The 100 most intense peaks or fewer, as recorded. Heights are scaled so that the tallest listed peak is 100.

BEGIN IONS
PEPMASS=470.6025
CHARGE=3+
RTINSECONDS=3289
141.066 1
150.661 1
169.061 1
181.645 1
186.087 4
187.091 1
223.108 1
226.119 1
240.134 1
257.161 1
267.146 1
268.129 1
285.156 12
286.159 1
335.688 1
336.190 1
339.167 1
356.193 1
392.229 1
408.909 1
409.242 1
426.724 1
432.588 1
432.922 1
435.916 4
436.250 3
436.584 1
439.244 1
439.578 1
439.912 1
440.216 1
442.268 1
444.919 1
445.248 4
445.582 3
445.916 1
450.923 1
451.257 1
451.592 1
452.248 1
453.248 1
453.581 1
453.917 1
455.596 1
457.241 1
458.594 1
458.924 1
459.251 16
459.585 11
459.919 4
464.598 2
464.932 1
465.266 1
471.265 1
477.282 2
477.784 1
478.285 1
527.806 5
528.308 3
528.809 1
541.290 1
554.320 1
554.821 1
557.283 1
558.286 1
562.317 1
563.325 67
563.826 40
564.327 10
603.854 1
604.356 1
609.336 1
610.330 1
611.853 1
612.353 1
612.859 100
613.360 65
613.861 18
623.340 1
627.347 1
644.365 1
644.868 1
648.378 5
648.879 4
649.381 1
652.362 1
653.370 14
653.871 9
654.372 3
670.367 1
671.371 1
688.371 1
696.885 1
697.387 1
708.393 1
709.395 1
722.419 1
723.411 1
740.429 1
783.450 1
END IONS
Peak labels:
  557.283 y4+
  670.367 y5+ +L
  335.688 y5++
  783.450 y6+ +I
  392.229 y6++
  477.282 y8++ +GL
  527.806 y9++ +T
  563.325 y10++ +A
  612.859 y11++ +V
  408.909 y11+++
  648.378 y12++ +A
  432.588 y12+++
  186.087 b2+ +NA
  285.156 b3+ +V
  356.193 b4+ +A
  457.241 b5+ +T
  627.347 b7+ +GL
  740.429 b8+ +I
  652.362 y5-H2O+
  554.320 y10-H2O++
  603.854 y11-H2O++
  169.061 b2-NH3+
  267.146 b3-H2O+
  268.129 b3-NH3+
  339.167 b4-NH3+
  440.216 b5-NH3+
  609.336 b7-H2O+
  722.419 b8-H2O+
  723.411 b8-NH3+
  623.340 b12-H2O++
  257.161 a3+
  464.598 precursor-H2O+++
  187.091 b2+ iso1
  286.159 b3+ iso1
  336.190 y5++ iso1
  409.242 y11+++ iso1
  432.922 y12+++ iso1
  464.932 precursor-H2O+++ iso1
  465.266 precursor-H2O+++ iso2
  477.784 y8++ iso1
  478.285 y8++ iso2
  528.308 y9++ iso1
  528.809 y9++ iso2
  554.821 y10-H2O++ iso1
  558.286 y4+ iso1
  563.826 y10++ iso1
  564.327 y10++ iso2
  604.356 y11-H2O++ iso1
  613.360 y11++ iso1
  613.861 y11++ iso2
  648.879 y12++ iso1
  649.381 y12++ iso2
  671.371 y5+ iso1
Match: NAVATGLILSWHK
Estimated probability: 99%
Molecular formula: C65H104N18O17; Theoretical neutral mass: 1408.7827 Da; Backbone bonds with an ion: 8 of 12; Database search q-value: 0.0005; Order taken from the database: G6-L7, S10-K13

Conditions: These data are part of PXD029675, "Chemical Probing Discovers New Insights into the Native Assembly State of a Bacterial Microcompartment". The origin of the sample is Salmonella enterica subsp. enterica serovar Typhimurium str. LT2. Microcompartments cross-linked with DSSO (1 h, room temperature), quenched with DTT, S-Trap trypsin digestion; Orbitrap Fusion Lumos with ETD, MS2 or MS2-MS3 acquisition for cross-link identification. Recorded for this sample: strain: LT2; treatment: DSSO cross-linker. The protease used was trypsin. The spectra come from Orbitrap Fusion Lumos, and fragmentation was by CID.